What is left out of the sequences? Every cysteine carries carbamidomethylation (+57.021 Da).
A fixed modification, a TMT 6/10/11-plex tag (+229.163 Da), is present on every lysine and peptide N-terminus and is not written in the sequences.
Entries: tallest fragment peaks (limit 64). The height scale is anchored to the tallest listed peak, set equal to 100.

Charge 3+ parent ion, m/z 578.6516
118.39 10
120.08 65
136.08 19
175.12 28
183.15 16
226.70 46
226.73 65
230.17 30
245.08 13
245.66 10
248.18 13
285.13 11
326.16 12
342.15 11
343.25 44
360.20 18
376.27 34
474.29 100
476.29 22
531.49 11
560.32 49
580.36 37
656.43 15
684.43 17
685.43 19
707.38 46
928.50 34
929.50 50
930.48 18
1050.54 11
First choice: LMPIEDVFSIQGR (confidence 0.99)
Modified residues: only the fixed ones
Formula: C75[13C]4H129N18[15N]O22S
Error: -3.2 ppm
Explained intensity: 53%
Bonds covered: 8 of 12
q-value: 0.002
Observed mass: 1732.933 Da
Order not fixed by the main ion series: P3-I4, E5-D6, S9-I10, Q11-G12
Peak identities: 120.08 (Imm-F), 175.12 (y1), 230.17 (cleaved tag), 245.08 (internal ED), 343.25 (b1), 360.20 (y3), 474.29 (b2), 560.32 (y5), 656.43 (a4), 684.43 (b4), 707.38 (y6), 928.50 (b6)

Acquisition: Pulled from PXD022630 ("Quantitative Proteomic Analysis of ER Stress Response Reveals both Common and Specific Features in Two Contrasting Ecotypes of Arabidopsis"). Derived from Arabidopsis thaliana. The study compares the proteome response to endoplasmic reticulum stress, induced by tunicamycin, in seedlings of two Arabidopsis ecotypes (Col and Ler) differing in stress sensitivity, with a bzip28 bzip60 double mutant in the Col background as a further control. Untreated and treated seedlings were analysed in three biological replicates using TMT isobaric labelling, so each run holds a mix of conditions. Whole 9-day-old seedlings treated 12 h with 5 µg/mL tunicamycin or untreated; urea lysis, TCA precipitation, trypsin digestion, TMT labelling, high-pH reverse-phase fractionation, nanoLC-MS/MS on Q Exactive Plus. Sample details: material: whole seedlings. Digestion of the proteins employed trypsin. Fragmentation was carried out by HCD.